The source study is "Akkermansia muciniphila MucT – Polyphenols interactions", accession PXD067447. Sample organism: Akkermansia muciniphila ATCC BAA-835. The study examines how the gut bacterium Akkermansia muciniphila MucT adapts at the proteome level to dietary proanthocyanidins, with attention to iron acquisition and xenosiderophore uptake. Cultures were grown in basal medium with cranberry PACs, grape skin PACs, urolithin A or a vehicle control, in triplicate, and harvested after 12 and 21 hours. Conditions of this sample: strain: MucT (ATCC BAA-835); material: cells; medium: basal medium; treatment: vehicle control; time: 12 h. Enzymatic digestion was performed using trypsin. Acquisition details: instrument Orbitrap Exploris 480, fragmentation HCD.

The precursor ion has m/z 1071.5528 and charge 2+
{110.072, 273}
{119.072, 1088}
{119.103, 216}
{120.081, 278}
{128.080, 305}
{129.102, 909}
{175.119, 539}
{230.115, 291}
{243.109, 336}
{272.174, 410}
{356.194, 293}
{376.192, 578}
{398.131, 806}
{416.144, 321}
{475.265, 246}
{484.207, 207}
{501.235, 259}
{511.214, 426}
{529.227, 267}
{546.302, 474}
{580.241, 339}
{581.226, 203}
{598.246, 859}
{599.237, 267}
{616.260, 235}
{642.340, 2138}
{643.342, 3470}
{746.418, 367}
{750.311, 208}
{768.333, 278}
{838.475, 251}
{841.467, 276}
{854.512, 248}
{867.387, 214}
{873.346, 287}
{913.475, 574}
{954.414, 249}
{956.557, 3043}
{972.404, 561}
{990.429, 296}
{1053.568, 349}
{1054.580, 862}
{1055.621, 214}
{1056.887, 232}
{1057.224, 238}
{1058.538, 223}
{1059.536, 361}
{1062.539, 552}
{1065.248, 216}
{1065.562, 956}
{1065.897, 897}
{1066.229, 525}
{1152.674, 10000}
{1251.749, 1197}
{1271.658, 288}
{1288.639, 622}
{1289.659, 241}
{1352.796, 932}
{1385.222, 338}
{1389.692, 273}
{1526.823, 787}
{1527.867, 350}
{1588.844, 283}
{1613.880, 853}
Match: EGNDLSC[Propionamide]TVPVPLSLAVSGGR
Conf.: good, 90%
Molecular formula: C90H152N26O32S
Theoretical neutral mass: 2141.0787 Da
Precursor error: +5.8 ppm
Protein: Chaperone protein DnaJ (dnaJ, B2UL09)
Location: 273-293
Observed mass: 2141.091 Da
Order not fixed by the main ion series: E1-D4, P12-L13, S14-L15, S18-G20
Annotated peaks: 175.119 y1, 376.192 y4, 398.131 b4-H2O, 416.144 b4, 475.265 y5, 501.235 a5, 511.214 b5-H2O, 529.227 b5, 546.302 y6, 598.246 b6-H2O, 599.237 b6-NH3, 616.260 b6, 746.418 y8, 873.346 b8-H2O, 956.557 y10, 972.404 b9-H2O, 990.429 b9, 1055.621 y11, 1062.539 parent-H2O++, 1152.674 y12, 1251.749 y13, 1352.796 y14, 1613.880 y16